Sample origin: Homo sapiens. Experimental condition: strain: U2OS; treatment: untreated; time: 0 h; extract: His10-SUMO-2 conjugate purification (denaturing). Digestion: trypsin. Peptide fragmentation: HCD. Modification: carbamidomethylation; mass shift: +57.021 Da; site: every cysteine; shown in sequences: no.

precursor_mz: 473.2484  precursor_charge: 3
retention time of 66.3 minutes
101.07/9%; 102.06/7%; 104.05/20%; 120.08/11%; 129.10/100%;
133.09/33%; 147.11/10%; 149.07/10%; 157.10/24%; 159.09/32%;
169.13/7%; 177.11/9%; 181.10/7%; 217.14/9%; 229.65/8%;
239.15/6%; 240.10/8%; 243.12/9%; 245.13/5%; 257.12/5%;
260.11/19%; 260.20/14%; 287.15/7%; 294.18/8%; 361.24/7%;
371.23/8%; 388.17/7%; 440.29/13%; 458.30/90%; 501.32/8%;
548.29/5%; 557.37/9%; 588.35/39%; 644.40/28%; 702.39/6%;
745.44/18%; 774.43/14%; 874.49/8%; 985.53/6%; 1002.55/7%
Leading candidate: [Carbamyl]-IMQQETSVPTLK (prob. 0.99)
Elemental formula: C60H104N16O21S
Monoisotopic mass: 1416.7283 Da
Mass error: -3.4 ppm
From protein: FMR1-interacting protein NUFIP2 (NUFIP2, Q7Z417)
Protein positions: 244-255
Residues whose order the peaks leave open: M2-Q3
Assignments:
m/z 129.10: a1+
m/z 458.30: y4+
m/z 644.40: y6+
m/z 157.10: b1+
m/z 104.05: imm. M
m/z 260.11: int MQ
m/z 745.44: y7+
m/z 260.20: y2+
m/z 440.29: y4-H2O+
m/z 147.11: y1+
m/z 557.37: y5+
m/z 101.07: imm. Q
m/z 229.65: y4++
m/z 874.49: y8+
m/z 1002.55: y9+
m/z 388.17: int MQQ
m/z 361.24: y3+
m/z 102.06: imm. E
m/z 985.53: y9-NH3+
m/z 257.12: int QQ